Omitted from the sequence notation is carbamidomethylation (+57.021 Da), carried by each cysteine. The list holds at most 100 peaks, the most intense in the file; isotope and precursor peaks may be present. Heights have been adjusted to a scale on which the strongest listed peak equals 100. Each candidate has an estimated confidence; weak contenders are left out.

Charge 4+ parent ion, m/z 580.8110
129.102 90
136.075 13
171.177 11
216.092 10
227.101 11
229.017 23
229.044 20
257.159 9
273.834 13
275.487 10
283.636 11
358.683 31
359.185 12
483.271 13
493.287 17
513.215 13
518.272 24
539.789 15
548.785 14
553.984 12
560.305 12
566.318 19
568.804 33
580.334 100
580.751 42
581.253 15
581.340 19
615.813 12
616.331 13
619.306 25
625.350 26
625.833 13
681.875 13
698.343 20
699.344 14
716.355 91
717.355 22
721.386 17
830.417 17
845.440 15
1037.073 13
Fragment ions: 619.306 = y5+; 716.355 = y6+ +P; 358.683 = y6++; 830.417 = y7+ +N; 548.785 = y19++++; 257.159 = b2+ +KQ; 493.287 = b4+ +HV; 721.386 = b6+ +ID; 518.272 = b9++ +GEK; 568.804 = b10++ +T; 625.350 = b11++ +I; 129.102 = y1-H2O+; 698.343 = y6-H2O+; 616.331 = b11-H2O++; 359.185 = y6++ isotope; 699.344 = y6-H2O+ isotope; 717.355 = y6+ isotope
ID: KQHVIDGEKTIIQNPTDQQK
Certainty: probable
Other candidates: -
Modified residues: none
Precursor error: -1.5 ppm
Bonds covered: 10 of 19
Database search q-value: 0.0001
Residues whose order the peaks leave open: H3-V4, I5-D6, G7-K9, I12-Q13, T16-K20

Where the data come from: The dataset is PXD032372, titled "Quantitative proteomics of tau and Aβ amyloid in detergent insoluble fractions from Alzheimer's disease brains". The sample is from Homo sapiens. Experimental condition: material: frontal cortex; clinical group: Alzheimer's disease. Proteins were cut into peptides with Lys-N. MS2 spectra: HCD, acquired on Orbitrap Eclipse.